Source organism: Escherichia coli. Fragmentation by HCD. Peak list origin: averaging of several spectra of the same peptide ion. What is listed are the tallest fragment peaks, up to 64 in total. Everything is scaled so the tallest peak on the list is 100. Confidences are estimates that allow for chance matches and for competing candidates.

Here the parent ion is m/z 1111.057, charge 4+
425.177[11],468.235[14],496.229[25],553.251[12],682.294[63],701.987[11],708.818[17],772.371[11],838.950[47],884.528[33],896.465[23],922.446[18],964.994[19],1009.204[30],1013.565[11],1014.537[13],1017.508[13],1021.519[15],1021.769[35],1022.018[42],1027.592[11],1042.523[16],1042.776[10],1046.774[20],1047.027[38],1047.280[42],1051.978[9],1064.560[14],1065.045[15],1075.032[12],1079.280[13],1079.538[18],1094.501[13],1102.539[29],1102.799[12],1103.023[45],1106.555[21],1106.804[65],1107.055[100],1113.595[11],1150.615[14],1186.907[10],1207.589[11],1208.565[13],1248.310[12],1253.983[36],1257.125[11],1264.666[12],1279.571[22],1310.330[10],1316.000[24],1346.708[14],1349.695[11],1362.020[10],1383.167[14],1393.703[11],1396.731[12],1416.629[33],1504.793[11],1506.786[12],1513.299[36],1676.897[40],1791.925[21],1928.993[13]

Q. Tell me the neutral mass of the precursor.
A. It comes to 4440.199 Da, via (m/z − 1.00728) × 4.

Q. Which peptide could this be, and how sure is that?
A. WATHGEPSEVNAHPHVSEHIVVVHN[+0.9840]GIIENHEPLREELK, firm, 99%

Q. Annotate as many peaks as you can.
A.
- internal THGE, 425.177
- a4, 468.235
- b4, 496.229
- b5, 553.251
- b6, 682.294
- b13^2+, 708.818
- b21^3+, 772.371
- y14^2+, 838.950
- y7, 884.528
- y15^2+, 896.465
- b25^3+, 922.446
- y16^2+, 964.994
- y26^3+, 1009.204
- y8, 1013.565
- y17^2+, 1014.537
- y36^4+, 1021.519
- y36^4+ isotope, 1021.769
- y36^4+ 2nd isotope, 1022.018
- y37^4+, 1046.774
- y37^4+ isotope, 1047.027
- y37^4+ 2nd isotope, 1047.280
- b19^2+, 1051.978
- b10, 1094.501
- prec-H2O^4+, 1106.555
- prec-NH3^4+, 1106.804
- prec-NH3^4+ isotope, 1107.055
- y19^2+, 1113.595
- y9, 1150.615
- b22^2+, 1207.589
- y33^3+, 1253.983
- b23^2+, 1257.125
- y10, 1264.666
- b12, 1279.571
- y35^3+, 1316.000
- y23^2+, 1346.708
- b25^2+, 1383.167
- y11, 1393.703
- b13, 1416.629
- y26-NH3^2+, 1504.793
- y12, 1506.786
- y26^2+, 1513.299
- y14, 1676.897
- y15, 1791.925
- y16, 1928.993